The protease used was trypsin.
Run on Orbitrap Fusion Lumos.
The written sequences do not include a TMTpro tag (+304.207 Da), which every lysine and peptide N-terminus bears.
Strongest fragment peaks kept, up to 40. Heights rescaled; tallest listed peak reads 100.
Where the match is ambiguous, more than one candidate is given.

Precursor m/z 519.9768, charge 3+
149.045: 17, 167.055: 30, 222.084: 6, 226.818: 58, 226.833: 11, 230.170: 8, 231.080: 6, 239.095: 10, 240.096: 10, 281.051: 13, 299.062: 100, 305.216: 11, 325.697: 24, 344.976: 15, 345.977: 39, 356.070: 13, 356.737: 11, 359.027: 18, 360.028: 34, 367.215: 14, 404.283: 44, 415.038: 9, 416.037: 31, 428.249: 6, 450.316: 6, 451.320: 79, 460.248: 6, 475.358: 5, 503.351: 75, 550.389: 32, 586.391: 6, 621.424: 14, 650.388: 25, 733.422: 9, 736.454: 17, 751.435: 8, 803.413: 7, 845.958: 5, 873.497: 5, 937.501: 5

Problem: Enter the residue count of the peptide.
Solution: Residues: 9.

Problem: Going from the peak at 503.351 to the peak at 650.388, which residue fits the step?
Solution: A gap of 147.037 fits methionine (M) with oxidation, residue mass 147.035.

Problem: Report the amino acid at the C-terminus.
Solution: Residue: lysine (K).

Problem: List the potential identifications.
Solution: VVM(+15.99)TADAVK
Chance of being right: 0.99

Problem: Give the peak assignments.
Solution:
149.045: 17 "?", 167.055: 30 "?", 222.084: 6 "?", 226.818: 58 "?", 226.833: 11 "?", 230.170: 8 "?", 231.080: 6 "?", 239.095: 10 "?", 240.096: 10 "?", 281.051: 13 "?", 299.062: 100 "?", 305.216: 11 "tag ion", 325.697: 24 "?", 344.976: 15 "?", 345.977: 39 "?", 356.070: 13 "?", 356.737: 11 "?", 359.027: 18 "?", 360.028: 34 "?", 367.215: 14 "?", 404.283: 44 "b1", 415.038: 9 "?", 416.037: 31 "?", 428.249: 6 "?", 450.316: 6 "?", 451.320: 79 "y1", 460.248: 6 "?", 475.358: 5 "a2", 503.351: 75 "b2", 550.389: 32 "y2", 586.391: 6 "b3-64", 621.424: 14 "y3", 650.388: 25 "b3", 733.422: 9 "b4-18", 736.454: 17 "y4", 751.435: 8 "b4", 803.413: 7 "?", 845.958: 5 "?", 873.497: 5 "b6-64", 937.501: 5 "b6"

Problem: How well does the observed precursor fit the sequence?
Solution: The calculated m/z equals 519.9770; accordingly, the error equals -0.5 ppm.